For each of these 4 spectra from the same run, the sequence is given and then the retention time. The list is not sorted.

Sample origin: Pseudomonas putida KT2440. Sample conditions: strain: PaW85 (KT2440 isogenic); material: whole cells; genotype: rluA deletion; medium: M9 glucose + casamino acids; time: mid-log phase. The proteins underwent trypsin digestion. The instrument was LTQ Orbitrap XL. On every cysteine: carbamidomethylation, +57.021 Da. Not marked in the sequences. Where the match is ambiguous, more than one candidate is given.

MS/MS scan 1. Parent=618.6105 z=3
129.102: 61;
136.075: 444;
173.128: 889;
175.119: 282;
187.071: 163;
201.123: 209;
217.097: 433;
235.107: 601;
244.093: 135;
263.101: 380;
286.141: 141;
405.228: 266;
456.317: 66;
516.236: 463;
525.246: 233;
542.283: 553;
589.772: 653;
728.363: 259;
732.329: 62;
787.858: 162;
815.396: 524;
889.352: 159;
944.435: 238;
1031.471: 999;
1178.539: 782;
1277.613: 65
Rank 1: FDQGEVFSESWHMVR (very strong)
Assigned peaks:
129.102: 61 ?;
136.075: 444 ?;
173.128: 889 ?;
175.119: 282 y1;
187.071: 163 internal GE;
201.123: 209 ?;
217.097: 433 ?;
235.107: 601 a2;
244.093: 135 internal DQ;
263.101: 380 b2;
286.141: 141 internal GEV;
405.228: 266 y3;
456.317: 66 ?;
516.236: 463 y8^2;
525.246: 233 ?;
542.283: 553 y4;
589.772: 653 y9^2;
728.363: 259 y5;
732.329: 62 y12^2;
787.858: 162 y13-17^2;
815.396: 524 y6;
889.352: 159 ?;
944.435: 238 y7;
1031.471: 999 y8;
1178.539: 782 y9;
1277.613: 65 y10
Retention time: 170.4 min

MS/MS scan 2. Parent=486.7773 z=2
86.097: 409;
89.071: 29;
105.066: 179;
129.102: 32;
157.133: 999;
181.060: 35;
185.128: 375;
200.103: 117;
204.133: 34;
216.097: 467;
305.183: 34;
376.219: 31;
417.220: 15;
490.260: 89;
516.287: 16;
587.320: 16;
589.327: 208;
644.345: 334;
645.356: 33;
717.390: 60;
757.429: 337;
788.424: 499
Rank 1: AIAQVNATGK (very strong)
Assigned peaks:
86.097: 409 imm(L/I);
89.071: 29 ?;
105.066: 179 ?;
129.102: 32 y1-18;
157.133: 999 a2;
181.060: 35 ?;
185.128: 375 b2;
200.103: 117 internal AQ;
204.133: 34 y2;
216.097: 467 ?;
305.183: 34 y3;
376.219: 31 y4;
417.220: 15 ?;
490.260: 89 y5;
516.287: 16 ?;
587.320: 16 ?;
589.327: 208 y6;
644.345: 334 ?;
645.356: 33 ?;
717.390: 60 y7;
757.429: 337 ?;
788.424: 499 y8
Further peaks fit a co-eluting peptide: SQLGAVQNR, charge 2, m/z 486.76; its peaks: 216.097 [b2] | 417.220 [y3] | 516.287 [y4] | 587.320 [y5] | 644.345 [y6] | 757.429 [y7]
Retention time: 42.2 min

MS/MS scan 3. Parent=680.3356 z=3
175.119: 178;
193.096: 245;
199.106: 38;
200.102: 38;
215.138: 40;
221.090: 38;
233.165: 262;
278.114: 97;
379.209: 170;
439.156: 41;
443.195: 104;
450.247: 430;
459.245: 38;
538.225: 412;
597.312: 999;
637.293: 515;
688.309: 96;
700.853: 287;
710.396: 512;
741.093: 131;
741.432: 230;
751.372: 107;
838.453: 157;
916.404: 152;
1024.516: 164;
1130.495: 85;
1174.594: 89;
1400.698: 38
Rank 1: LGTSAEEPMVDAQLFAGFR (very strong)
Assigned peaks:
175.119: 178 y1;
193.096: 245 ?;
199.106: 38 ?;
200.102: 38 internal AQ;
215.138: 40 ?;
221.090: 38 ?;
233.165: 262 ?;
278.114: 97 ?;
379.209: 170 y3;
439.156: 41 ?;
443.195: 104 internal PMVD;
450.247: 430 y4;
459.245: 38 ?;
538.225: 412 ?;
597.312: 999 y5;
637.293: 515 ?;
688.309: 96 b7;
700.853: 287 ?;
710.396: 512 y6;
741.093: 131 ?;
741.432: 230 ?;
751.372: 107 ?;
838.453: 157 y7;
916.404: 152 b9;
1024.516: 164 y9;
1130.495: 85 b11;
1174.594: 89 ?;
1400.698: 38 ?
Retention time: 212.8 min

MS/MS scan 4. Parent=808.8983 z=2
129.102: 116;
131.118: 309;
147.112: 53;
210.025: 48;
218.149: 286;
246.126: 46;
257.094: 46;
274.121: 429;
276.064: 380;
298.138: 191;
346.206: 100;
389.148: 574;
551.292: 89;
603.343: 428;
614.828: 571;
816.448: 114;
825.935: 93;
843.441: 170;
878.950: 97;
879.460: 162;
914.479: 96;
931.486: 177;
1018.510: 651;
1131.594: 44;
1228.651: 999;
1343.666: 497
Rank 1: LCDPLSDNVGTVQAK (very strong)
Assigned peaks:
129.102: 116 y1-18;
131.118: 309 ?;
147.112: 53 y1;
210.025: 48 ?;
218.149: 286 y2;
246.126: 46 a2;
257.094: 46 ?;
274.121: 429 b2;
276.064: 380 internal CD;
298.138: 191 ?;
346.206: 100 y3;
389.148: 574 b3;
551.292: 89 ?;
603.343: 428 y6;
614.828: 571 y12^2;
816.448: 114 y8;
825.935: 93 ?;
843.441: 170 ?;
878.950: 97 ?;
879.460: 162 ?;
914.479: 96 ?;
931.486: 177 y9;
1018.510: 651 y10;
1131.594: 44 y11;
1228.651: 999 y12;
1343.666: 497 y13
Retention time: 118.7 min